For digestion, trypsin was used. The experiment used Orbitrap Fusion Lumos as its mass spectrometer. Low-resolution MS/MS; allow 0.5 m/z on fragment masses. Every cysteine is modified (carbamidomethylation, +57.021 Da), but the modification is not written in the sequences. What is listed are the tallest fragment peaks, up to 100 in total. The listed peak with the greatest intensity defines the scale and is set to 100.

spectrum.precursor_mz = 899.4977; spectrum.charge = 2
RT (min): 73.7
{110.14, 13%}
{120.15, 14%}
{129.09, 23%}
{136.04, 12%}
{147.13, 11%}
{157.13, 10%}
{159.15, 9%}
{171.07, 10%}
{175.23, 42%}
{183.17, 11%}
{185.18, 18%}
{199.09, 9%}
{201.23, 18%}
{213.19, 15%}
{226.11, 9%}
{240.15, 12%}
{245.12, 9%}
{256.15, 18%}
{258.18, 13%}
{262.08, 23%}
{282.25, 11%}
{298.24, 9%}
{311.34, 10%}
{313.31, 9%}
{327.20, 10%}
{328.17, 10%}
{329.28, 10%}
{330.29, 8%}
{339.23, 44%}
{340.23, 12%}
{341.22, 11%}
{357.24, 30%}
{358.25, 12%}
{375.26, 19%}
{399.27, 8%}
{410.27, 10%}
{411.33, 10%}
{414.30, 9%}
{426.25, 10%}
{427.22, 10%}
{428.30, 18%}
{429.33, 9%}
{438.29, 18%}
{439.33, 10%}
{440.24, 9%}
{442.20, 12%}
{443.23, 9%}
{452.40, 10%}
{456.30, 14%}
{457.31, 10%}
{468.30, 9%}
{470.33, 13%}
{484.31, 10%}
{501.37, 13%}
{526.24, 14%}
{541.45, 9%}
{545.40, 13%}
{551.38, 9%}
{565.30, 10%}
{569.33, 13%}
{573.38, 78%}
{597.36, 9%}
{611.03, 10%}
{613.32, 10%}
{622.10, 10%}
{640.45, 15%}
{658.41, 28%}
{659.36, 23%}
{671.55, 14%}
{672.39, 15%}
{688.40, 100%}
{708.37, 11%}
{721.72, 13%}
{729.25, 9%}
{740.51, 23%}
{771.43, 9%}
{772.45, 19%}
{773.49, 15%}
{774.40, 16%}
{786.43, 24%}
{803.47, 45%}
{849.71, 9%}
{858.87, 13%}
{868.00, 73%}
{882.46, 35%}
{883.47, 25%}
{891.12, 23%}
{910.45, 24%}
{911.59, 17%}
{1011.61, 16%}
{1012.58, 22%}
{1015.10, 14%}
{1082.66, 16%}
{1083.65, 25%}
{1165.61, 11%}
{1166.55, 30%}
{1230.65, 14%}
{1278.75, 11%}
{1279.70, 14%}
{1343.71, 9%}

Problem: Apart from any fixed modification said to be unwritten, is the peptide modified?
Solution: Yes. Modification entry: oxidation on M7.

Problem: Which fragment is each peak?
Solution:
175.23  y1
262.08  y2
375.26  y3
545.40  y5
658.41  y6
773.49  y7
910.45  y8
1011.61  y9
1082.66  y10
157.13  b2
256.15  b3
357.24  b4
456.30  b5
569.33  b6
245.12  y2-NH3
470.33  y4-H2O
640.45  y6-H2O
339.23  b4-H2O
438.29  b5-H2O
551.38  b6-H2O
803.47  b16-H2O(2+)
129.09  a2
428.30  a5
688.40  a7
110.14  Imm-H
911.59  y8 13C

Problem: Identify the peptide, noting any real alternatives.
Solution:
1) VGVTVLM(+15.99)ATHDIGLISR [confident, 99%]

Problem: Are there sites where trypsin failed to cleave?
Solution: No, none.